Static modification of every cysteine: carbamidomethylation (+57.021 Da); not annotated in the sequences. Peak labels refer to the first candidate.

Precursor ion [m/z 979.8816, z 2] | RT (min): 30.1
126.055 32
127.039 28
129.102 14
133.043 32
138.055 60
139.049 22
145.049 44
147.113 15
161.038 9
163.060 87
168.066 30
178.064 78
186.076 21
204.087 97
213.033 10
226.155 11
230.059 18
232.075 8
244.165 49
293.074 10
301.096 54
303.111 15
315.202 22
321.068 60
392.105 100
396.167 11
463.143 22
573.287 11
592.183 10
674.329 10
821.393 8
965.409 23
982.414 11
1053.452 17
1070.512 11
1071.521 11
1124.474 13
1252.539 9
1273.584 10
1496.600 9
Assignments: none
Top hit: none found
Measured neutral mass: 1957.749 Da

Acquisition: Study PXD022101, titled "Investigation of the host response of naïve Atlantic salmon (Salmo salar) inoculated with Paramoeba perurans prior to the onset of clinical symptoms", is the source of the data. Sample from Salmo salar. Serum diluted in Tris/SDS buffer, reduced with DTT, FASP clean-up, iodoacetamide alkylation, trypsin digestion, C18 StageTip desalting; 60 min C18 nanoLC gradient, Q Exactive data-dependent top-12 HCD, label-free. Peptides were produced with trypsin as the protease. Tandem mass spectra were obtained on Q Exactive by means of HCD fragmentation.